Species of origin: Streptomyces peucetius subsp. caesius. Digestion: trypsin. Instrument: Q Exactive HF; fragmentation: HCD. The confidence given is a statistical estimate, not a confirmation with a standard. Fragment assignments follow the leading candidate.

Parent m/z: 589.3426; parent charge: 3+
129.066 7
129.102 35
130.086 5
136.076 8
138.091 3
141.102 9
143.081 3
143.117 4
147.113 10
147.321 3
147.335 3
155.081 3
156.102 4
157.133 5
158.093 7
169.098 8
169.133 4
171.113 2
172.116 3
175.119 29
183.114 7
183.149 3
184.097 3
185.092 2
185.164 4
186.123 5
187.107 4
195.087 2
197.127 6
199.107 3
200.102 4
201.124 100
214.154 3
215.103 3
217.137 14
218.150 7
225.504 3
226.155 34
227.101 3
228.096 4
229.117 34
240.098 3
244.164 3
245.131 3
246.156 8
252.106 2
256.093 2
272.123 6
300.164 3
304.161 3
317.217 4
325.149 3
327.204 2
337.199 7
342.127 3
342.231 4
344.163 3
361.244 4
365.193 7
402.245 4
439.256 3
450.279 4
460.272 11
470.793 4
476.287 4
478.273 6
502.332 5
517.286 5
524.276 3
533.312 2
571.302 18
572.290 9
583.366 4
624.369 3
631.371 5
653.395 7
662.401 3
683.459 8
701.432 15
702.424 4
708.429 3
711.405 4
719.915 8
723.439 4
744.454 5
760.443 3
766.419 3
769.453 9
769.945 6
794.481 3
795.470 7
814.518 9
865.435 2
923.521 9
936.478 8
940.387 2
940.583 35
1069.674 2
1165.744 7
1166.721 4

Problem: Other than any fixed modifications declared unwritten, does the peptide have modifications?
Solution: Yes. Modification list: carbamidomethylation on K13.

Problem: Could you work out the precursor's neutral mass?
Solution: 1765.006 Da, where the mass equals 3 times (m/z − 1.00728).

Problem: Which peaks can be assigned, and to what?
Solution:
y1-H2O 129.10
y1-NH3 130.09
y1 147.11
a2 201.12
y2 218.15
b2 229.12
internal-VDG 272.12
y3 317.22
internal-TPK 327.20
internal-PVLE 439.26
y8++ 470.79
y4 502.33
y10++ 583.37
internal-PVLEK[Carbamidomethyl] 624.37
y5 631.37
y12-H2O++ 653.40
y12++ 662.40
y13-NH3++ 711.41
y13++ 719.92
internal-PVLEK[Carbamidomethyl]V 723.44
y6 744.45
y14-H2O++ 760.44
b14-NH3++ 766.42
y14++ 769.45
y8 940.58
y10 1165.74

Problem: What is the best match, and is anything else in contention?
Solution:
  DLVDGTPKPVLEK[Carbamidomethyl]VAK, fairly high, 90%

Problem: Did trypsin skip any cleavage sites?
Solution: There are none.

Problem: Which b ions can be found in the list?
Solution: b2.